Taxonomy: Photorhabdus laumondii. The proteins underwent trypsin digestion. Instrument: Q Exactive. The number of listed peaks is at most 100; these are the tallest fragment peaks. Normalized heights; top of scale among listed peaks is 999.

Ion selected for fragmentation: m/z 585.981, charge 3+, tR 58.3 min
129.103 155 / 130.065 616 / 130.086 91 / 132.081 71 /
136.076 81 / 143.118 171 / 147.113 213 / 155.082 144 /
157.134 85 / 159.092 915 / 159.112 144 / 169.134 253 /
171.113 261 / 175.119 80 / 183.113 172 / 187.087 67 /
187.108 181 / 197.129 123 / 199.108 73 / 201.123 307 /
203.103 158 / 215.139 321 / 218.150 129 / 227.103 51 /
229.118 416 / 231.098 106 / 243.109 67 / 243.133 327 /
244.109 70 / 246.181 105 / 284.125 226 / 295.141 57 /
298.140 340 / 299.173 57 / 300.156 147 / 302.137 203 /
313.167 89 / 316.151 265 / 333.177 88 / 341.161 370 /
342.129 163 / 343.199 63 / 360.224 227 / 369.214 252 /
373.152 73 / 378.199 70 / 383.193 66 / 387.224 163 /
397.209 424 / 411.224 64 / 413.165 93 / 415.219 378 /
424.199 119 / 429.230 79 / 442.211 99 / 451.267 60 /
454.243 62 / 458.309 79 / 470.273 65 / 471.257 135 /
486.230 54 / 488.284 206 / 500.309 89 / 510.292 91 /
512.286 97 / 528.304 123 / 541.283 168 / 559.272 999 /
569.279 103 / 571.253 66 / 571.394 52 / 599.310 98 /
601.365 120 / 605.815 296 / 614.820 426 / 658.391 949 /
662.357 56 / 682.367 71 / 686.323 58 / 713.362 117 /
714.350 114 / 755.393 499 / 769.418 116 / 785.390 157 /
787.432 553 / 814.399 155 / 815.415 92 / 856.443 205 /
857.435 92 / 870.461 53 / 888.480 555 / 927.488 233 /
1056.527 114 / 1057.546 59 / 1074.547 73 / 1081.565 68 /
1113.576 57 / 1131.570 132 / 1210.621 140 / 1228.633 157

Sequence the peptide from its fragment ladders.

The precursor at m/z 585.981 with charge 3+ has a neutral mass of 1754.921 Da.

y ladder as read from the C-terminus, with water plus a proton (19.018) as the base:
y1 147.113: +128.095 = K
y2 246.181: +99.068 = V
y3 360.224: +114.043 = N
y4 488.284: +128.060 = Q
y5 601.365: +113.081 = L/I
y6 658.391: +57.026 = G
y7 787.432: +129.041 = E
y8 888.480: +101.048 = T
y10 1131.570: +243.090 = possibly D + Q, or E + N, or G + W (order not shown)
y11 1228.633: +97.063 = P
Last y ion to MH+: 527.30 = residues not identified by this step

Series: b; read from: N-terminus; start: a proton (1.007):
b2 229.118: +228.111 = possibly D + L/I, or E + V, or M + P (order not shown)
b3 316.151: +87.033 = S
b4 415.219: +99.068 = V
b5 528.304: +113.085 = L/I

These singly charged ions give only part of the sequence: {228.111}SVLP{243.090}TEGLQNVK. Mass does not tell L from I, so L stands for either.

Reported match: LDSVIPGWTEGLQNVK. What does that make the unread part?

228.111: LD, 228.111 by calculation
243.090: GW, 243.101 by calculation
Calculated mass 1754.920 Da; observed 1754.921 Da.

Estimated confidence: 99%
Fragment assignments: {"y6": 658.391, "W immonium": 159.092, "y8": 888.480, "y7": 787.432, "y11++": 614.820, "b4-H2O": 397.209, "b2": 229.118, "b4": 415.219, "int. PGW": 341.161, "b3-H2O": 298.140, "a2": 201.123, "y11-H2O++": 605.815, "b3": 316.151, "int. GL": 171.113, "y3": 360.224, "int. DSV-H2O": 284.125, "y1": 147.113, "y4": 488.284, "int. DSV": 302.137, "int. SV": 187.108, "int. GL-CO": 143.118, "a4": 387.224, "int. TE-CO": 203.103, "y11": 1228.633, "y1-H2O": 129.103, "int. EGL": 300.156, "int. SV-CO": 159.112, "int. PG": 155.082, "y11-H2O": 1210.621, "y4-NH3": 471.257, "y10": 1131.570, "b5": 528.304, "y5": 601.365, "y7-H2O": 769.418, "int. TE": 231.098, "y2": 246.181, "int. PGWT": 442.211, "y1-NH3": 130.086, "b5-H2O": 510.292, "a5": 500.309, "int. GW": 244.109, "int. QN": 243.109, "int. PGWTE": 571.253, "y4-H2O": 470.273, "y3-NH3": 343.199, "int. IPGW": 454.243, "int. GLQ": 299.173, "y10-H2O": 1113.576, "y12-H2O++": 662.357, "y8-H2O": 870.461}